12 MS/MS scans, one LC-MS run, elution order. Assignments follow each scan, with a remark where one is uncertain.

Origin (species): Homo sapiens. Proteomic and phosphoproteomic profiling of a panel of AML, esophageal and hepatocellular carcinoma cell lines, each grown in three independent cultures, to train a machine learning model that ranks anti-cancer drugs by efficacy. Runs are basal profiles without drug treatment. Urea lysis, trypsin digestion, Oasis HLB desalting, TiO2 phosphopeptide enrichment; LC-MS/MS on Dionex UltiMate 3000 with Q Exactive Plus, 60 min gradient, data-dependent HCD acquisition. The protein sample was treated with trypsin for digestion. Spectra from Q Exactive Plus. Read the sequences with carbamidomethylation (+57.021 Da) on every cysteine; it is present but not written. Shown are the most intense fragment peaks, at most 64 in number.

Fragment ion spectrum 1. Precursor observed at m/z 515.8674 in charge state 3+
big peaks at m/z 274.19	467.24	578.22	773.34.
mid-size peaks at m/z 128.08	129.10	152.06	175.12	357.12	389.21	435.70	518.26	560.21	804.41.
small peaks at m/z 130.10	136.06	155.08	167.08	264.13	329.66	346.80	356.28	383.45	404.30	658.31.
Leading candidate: KCDSSPDS[Phospho]AEDVR, confident, 99%
Assignments: 175.12: y_1+, 274.19: y_2+, 329.66: y_6-H3PO4++, 389.21: y_3+, 435.70: y_8-H3PO4++, 518.26: y_4+, 560.21: b_5-H2O+, 578.22: b_5+, 658.31: y_6-H3PO4+, 773.34: y_7-H3PO4+

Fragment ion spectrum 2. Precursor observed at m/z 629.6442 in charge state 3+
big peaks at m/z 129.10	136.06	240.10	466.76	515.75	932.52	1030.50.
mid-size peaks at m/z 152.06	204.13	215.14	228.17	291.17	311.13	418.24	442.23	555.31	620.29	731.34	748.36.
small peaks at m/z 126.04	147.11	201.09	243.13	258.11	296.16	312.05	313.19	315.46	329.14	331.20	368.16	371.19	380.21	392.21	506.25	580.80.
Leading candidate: LQ[Deamidated]QALAEQQQQNNTSGK, probable, 95%
Assignments: 129.10: y_1-H2O+, 147.11: y_1+, 204.13: y_2+, 215.14: a_2+, 243.13: b_2+, 291.17: y_3+, 313.19: QAL internal, 329.14: Q[Deamidated]QA internal, 371.19: b_3+, 392.21: y_4+, 442.23: b_4+, 506.25: y_5+, 555.31: b_5+, 620.29: y_6+, 748.36: y_7+

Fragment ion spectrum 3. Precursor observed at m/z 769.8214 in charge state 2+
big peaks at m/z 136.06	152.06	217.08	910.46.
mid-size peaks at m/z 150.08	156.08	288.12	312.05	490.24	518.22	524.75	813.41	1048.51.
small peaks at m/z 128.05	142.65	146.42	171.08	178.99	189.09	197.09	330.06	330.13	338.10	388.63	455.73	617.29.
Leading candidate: SEASSS[Phospho]PPVVTSSSH, probable, 85% / SEASS[Phospho]SPPVVTSSSH, unlikely, 5% / SEAS[Phospho]SSPPVVTSSSH, unlikely, 5%
The fragments leave the site open.
Assignments under the best match: 156.08: y_1+, 189.09: a_2+, 217.08: b_2+, 288.12: b_3+, 455.73: y_9++, 490.24: y_10-H3PO4++, 518.22: y_5+, 617.29: y_6+, 813.41: y_8+, 910.46: y_9+

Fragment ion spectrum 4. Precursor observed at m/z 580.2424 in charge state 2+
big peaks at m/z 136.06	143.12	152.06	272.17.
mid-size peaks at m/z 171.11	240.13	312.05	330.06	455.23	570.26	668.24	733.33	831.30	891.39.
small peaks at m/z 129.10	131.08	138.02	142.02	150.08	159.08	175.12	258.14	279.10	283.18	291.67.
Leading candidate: GLSAYDNS[Phospho]PR, confident, 99%
Assignments: 131.08: SA-CO internal, 143.12: a_2+, 159.08: SA internal, 171.11: b_2+, 175.12: y_1+, 240.13: b_3-H2O+, 258.14: b_3+, 272.17: y_2+, 455.23: y_4-H3PO4+, 570.26: y_5-H3PO4+, 668.24: y_5+, 733.33: y_6-H3PO4+, 831.30: y_6+, 891.39: y_8-H3PO4+

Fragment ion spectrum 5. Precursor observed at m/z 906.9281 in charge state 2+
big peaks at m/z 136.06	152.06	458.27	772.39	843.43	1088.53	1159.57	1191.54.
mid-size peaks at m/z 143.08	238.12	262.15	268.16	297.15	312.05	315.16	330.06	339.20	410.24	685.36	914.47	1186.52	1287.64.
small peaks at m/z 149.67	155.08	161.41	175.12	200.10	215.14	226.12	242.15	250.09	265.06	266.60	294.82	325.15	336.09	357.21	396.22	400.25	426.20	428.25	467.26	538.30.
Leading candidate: AAATLQASSAASSAS[Phospho]PVSR, probable, 85% / AAATLQASSAASS[Phospho]ASPVSR, unlikely, 10%
The fragments leave the site open.
Assignments under the best match: 143.08: b_2+, 175.12: y_1+, 200.10: QA internal, 215.14: TL internal, 242.15: LQ internal, 262.15: y_2+, 265.06: S[Phospho]P internal, 297.15: b_4-H2O+, 315.16: b_4+, 336.09: AS[Phospho]P internal, 357.21: AATL internal, 400.25: a_5+, 410.24: b_5-H2O+, 428.25: b_5+, 458.27: y_4+, 538.30: b_6-H2O+, 685.36: y_7-H3PO4+, 772.39: y_8-H3PO4+, 843.43: y_9-H3PO4+, 914.47: y_10-H3PO4+, 1088.53: y_12-H3PO4+, 1159.57: y_13-H3PO4+, 1186.52: y_12+, 1287.64: y_14-H3PO4+

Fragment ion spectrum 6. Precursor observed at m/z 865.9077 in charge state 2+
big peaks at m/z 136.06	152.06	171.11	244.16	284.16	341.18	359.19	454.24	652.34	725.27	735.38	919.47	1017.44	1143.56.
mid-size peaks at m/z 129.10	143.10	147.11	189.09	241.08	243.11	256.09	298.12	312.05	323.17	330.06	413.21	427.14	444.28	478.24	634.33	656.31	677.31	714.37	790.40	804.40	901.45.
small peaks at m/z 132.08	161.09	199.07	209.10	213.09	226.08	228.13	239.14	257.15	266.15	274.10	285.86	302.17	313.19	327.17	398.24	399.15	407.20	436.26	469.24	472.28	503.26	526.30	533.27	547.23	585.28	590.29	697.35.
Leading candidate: STIGLNQPST[Phospho]PTHAAGV, probable, 90% / STIGLNQPS[Phospho]TPTHAAGV, unlikely, 5%
The fragments leave the site open.
Assignments under the best match: 161.09: a_2+, 171.11: IG internal, 189.09: b_2+, 209.10: HA internal, 228.13: y_3-H2O+, 243.11: NQ internal, 284.16: b_3-H2O+, 341.18: b_4-H2O+, 359.19: b_4+, 398.24: IGLN internal, 407.20: PTHA internal, 413.21: GLNQ internal, 444.28: a_5+, 454.24: y_5+, 472.28: b_5+, 478.24: PTHAA internal, 634.33: y_7-H2O+, 652.34: y_7+, 697.35: b_7-NH3+, 714.37: b_7+, 735.38: y_8-H3PO4+, 1017.44: y_10+

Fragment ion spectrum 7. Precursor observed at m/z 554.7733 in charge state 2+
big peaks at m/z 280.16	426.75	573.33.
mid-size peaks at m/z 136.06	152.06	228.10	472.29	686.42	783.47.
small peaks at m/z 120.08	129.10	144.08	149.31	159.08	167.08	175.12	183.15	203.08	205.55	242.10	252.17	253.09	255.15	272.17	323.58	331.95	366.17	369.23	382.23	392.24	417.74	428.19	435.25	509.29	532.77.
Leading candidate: SAS[Phospho]PLTSLPR, confident, 99%
Assignments: 159.08: b_2+, 175.12: y_1+, 228.10: b_3-H3PO4+, 255.15: y_2-NH3+, 272.17: y_2+, 392.24: y_7++, 426.75: y_8-H3PO4++, 472.29: y_4+, 573.33: y_5+, 686.42: y_6+, 783.47: y_7+

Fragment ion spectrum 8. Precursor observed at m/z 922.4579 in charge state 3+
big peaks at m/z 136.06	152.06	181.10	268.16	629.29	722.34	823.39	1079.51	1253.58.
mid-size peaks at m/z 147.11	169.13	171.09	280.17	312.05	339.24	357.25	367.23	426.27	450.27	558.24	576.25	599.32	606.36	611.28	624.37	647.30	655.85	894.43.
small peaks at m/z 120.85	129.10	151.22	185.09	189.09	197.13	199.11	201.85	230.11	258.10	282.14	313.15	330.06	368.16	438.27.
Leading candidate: TSSTQAAPVAVTTPTVSSGQATPTS[Phospho]PIK, probable, 90%
Assignments: 129.10: y_1-H2O+, 147.11: y_1+, 169.13: PV-CO internal, 181.10: TP-H2O internal, 189.09: b_2+, 197.13: PV internal, 199.11: TP internal, 230.11: TQ internal, 258.10: b_3-H2O+, 268.16: APV internal, 313.15: y_5++, 339.24: y_3-H2O+, 357.25: y_3+, 367.23: PVAV internal, 426.27: y_4-H3PO4+, 558.24: b_6-H2O+, 576.25: b_6+, 624.37: y_6-H3PO4+, 629.29: b_7-H2O+, 647.30: b_7+, 722.34: y_6+, 823.39: y_7+, 894.43: y_8+, 1079.51: y_10+, 1253.58: y_12+

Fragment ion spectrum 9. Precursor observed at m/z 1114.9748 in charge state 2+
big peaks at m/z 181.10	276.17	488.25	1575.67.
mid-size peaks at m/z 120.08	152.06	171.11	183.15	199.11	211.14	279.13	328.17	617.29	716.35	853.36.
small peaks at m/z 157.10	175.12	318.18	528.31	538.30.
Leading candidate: PLPTFPTSECTS[Phospho]DVEPDTR, unlikely, 35% / PLPTFPTS[Phospho]ECTSDVEPDTR, unlikely, 25% / PLPTFPTSECT[Phospho]SDVEPDTR, unlikely, 20% / PLPTFPT[Phospho]SECTSDVEPDTR, unlikely, 10%
The fragments leave the site open.
Assignments under the best match: 120.08: imm F, 171.11: PT-CO internal, 175.12: y_1+, 181.10: PT-H2O internal, 183.15: a_2+, 199.11: PT internal, 211.14: b_2+, 276.17: y_2+, 488.25: y_4+, 538.30: b_5-H2O+, 617.29: y_5+, 716.35: y_6+, 1575.67: y_14-H3PO4+

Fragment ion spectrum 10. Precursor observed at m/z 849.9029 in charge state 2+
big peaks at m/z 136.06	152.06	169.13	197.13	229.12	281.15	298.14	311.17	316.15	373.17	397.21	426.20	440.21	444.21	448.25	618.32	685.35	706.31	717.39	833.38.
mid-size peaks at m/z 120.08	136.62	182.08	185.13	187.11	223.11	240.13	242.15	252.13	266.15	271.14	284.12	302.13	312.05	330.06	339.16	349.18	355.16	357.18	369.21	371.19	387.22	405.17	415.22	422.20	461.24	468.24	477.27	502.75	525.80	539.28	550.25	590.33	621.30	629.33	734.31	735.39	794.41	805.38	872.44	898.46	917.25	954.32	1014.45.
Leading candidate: IDSVAAQPTATS[Phospho]PVVY, possible, 60% / IDSVAAQPTAT[Phospho]SPVVY, unlikely, 15% / IDSVAAQPT[Phospho]ATSPVVY, unlikely, 15%
The fragments leave the site open.
Assignments under the best match: 182.08: y_1+, 229.12: b_2+, 242.15: VAA internal, 271.14: AAQ internal, 281.15: y_2+, 284.12: DSV-H2O internal, 298.14: b_3-H2O+, 302.13: DSV internal, 316.15: b_3+, 371.19: PTAT internal, 373.17: DSVA internal, 387.22: a_4+, 397.21: b_4-H2O+, 415.22: b_4+, 468.24: b_5-H2O+, 477.27: y_4+, 539.28: b_6-H2O+, 685.35: b_7+, 1014.45: y_9+

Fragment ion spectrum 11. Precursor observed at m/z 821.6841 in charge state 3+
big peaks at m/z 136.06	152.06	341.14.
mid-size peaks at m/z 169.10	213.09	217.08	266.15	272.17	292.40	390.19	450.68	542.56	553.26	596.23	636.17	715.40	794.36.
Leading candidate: not identified

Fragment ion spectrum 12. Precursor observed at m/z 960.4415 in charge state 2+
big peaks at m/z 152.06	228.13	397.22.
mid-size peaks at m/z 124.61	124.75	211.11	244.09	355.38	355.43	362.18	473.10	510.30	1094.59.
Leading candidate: VQDTS[Phospho]NTGLGEDIIHQL, possible, 55% / VQDT[Phospho]SNTGLGEDIIHQL, unlikely, 25% / VQDTSNT[Phospho]GLGEDIIHQL, unlikely, 10%
The fragments leave the site open.
Assignments under the best match: 211.11: b_2-NH3+, 228.13: b_2+, 244.09: QD internal, 397.22: y_3+, 510.30: y_4+, 1094.59: y_10+